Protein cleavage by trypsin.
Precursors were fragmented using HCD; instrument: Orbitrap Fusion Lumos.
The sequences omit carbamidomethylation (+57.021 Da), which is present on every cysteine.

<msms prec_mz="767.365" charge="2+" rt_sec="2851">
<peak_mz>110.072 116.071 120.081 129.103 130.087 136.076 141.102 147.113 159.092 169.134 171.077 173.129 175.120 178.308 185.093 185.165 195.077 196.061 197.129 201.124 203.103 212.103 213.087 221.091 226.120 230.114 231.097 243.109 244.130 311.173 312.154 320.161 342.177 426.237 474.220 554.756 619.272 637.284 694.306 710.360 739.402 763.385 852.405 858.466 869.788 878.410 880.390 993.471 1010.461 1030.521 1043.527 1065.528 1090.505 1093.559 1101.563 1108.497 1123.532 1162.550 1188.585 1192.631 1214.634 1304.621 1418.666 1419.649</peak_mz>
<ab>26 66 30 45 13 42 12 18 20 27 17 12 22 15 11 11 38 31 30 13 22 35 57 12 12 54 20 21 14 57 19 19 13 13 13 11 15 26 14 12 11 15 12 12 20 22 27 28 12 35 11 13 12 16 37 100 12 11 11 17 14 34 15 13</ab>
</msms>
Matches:
#1 TEDKYGWLDPVNP (very strong, 99%)
Modified residues: none; Chemical formula: C70H100N16O23; Monoisotopic mass: 1532.7147 Da; Bond coverage: 9 of 12; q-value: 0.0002; Observed mass: 1532.715 Da
Peaks accounted for:
m/z 1108.497: b9
m/z 116.071: y1
m/z 213.087: b2-H2O
m/z 311.173: y3-H2O
m/z 230.114: y2
m/z 136.076: Y immonium
m/z 212.103: y2-H2O
m/z 1304.621: b11
m/z 197.129: int(PV)
m/z 993.471: b8
m/z 880.390: b7
m/z 169.134: int(PV-CO)
m/z 637.284: b5
m/z 203.103: a2
m/z 159.092: W immonium
m/z 231.097: b2
m/z 312.154: y3-NH3
m/z 619.272: b5-H2O
m/z 1418.666: b12
m/z 244.130: int(DK)
m/z 694.306: b6
m/z 426.237: y4
m/z 474.220: b4
m/z 221.091: int(YG)
m/z 554.756: b9^2+